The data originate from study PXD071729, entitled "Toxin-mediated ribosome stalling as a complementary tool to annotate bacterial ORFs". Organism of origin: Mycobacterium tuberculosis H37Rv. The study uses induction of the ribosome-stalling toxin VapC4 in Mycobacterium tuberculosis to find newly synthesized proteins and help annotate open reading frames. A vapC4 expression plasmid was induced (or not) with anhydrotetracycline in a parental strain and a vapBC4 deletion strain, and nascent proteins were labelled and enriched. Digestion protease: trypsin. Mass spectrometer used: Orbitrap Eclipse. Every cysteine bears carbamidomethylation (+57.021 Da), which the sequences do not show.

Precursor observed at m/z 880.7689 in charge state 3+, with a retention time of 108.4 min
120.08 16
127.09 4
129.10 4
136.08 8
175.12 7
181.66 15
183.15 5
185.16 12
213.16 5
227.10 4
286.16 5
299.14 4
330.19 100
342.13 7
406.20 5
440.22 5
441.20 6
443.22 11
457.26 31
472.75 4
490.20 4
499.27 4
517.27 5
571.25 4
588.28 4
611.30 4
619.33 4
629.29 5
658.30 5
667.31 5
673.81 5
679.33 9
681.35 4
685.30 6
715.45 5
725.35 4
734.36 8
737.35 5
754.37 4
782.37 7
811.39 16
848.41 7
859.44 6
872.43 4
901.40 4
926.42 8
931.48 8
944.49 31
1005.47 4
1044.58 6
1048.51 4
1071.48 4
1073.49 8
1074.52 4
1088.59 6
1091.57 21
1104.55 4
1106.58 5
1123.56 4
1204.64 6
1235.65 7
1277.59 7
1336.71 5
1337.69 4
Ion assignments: immonium F = 120.08, y7 = 811.39, a2 = 185.16, y3 = 443.22, y8 = 926.42, y9 = 1073.49, y11 = 1277.59, y1 = 175.12, b11 = 1235.65, y6-NH3 = 737.35, y7++ = 406.20, b2 = 213.16, b10-H2O = 1104.55, y6 = 754.37
Top candidate: IVTVDLHTDQIQGFFDGPVDHMR (confidence 0.90)
Mods: none
Elemental formula: C117H178N32O36S
Monoisotopic mass: 2639.2802 Da
Precursor mass error: +1.8 ppm
Matched intensity: 21%
Cleavages seen: 9 of 22
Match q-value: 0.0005
Taxon: Mycobacterium tuberculosis
Measured neutral mass: 2639.285 Da
Order not shown by the fragments: I1-V2, T3-I11, G13-F14, P18-D20, H21-M22